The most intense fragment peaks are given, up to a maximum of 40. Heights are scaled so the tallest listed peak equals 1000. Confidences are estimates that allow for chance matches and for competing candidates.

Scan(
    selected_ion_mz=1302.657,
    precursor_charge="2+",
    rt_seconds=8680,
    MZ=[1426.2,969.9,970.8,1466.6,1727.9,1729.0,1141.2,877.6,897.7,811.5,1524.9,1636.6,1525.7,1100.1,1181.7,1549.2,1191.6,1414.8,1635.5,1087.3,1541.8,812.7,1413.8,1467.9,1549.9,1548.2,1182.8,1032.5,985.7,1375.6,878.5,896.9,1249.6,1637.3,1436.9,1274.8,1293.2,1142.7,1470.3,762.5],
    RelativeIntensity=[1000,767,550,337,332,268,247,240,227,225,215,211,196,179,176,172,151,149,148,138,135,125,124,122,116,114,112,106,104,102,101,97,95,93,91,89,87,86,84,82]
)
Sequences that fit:
  (+304.21)-GESLADSVQTMSC(+57.02)YADVVVLR - good
Modified residues: a TMTpro tag on the N-terminus and carbamidomethylation on C13 | Formula: C104[13C]7H183N27[15N]2O38S2 | Matched intensity: 23% | Cleavages seen: 5 of 20 | Protein: Multifunctional protein CAD (CAD, P27708) | Residues: 2004-2024 | Taxon: Homo sapiens
Marked peaks:
* 1181.7 = y10
* 1413.8 = y12
* 1541.8 = y13
* 1727.9 = y15
* 762.5 = b5
* 877.6 = b6
* 1191.6 = b9
* 1274.8 = b10-H2O
* 878.5 = b6 isotope
* 1182.8 = y10 isotope
* 1729.0 = y15 isotope

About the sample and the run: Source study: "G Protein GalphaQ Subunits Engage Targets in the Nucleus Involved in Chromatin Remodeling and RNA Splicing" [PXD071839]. The sample originates from Homo sapiens. The sample: strain: HEK293A; material: cells; extract: streptavidin pulldown of biotinylated proteins; multiplexed conditions: Galphaq(Q209L)-TurboID, Galphaq(wild type)-TurboID, TurboID-CaaX control. Enzyme used for proteolysis: trypsin. Setup: Orbitrap Fusion, CID. Low-resolution MS/MS; allow 0.5 m/z on fragment masses.